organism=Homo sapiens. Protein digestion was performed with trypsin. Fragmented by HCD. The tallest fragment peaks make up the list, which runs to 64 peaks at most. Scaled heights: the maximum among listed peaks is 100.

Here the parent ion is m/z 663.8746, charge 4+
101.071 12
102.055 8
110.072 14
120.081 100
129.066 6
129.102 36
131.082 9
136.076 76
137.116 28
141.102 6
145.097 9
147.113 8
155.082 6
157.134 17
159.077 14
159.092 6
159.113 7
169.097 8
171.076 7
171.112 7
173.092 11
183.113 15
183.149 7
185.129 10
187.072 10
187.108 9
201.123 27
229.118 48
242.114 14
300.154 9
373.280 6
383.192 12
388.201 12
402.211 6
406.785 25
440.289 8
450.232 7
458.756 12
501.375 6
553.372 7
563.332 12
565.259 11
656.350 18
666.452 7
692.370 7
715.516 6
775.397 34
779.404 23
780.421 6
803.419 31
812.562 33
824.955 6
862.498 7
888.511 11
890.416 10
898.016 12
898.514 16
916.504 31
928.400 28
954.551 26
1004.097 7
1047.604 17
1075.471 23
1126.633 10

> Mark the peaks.
y1 +K: 147.113
y3 +IL: 373.280
y4 +K: 501.375
y6 +TI: 715.516
y7 +P: 812.562
y7(2+): 406.785
y15(2+): 862.498
y16(2+) +A: 898.016
y17(2+) +L: 954.551
y18(2+) +V: 1004.097
y19(2+) +S: 1047.604
y21(2+) +SA: 1126.633
b2 +ID: 229.118
b3 +A: 300.154
y1-H2O: 129.102
b4-H2O: 383.192
a2: 201.123
int(SA-CO): 131.082
int(AT-CO): 145.097
int(AT-H2O): 155.082
int(LA-CO): 157.134
int(SA): 159.077
int(SV-CO): 159.113
int(SV-H2O): 169.097
int(AT): 173.092
int(LA): 185.129
int(DA): 187.072
int(SV): 187.108
int(PTIK): 440.289
int(PTIKI): 553.372
int(PTIKIL): 666.452
Imm-F: 120.081
Imm-Y: 136.076
y16(2+) 13C: 898.514

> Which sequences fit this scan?
IDATSASVLASRFDVSGYPTIKILK
Estimated confidence: very high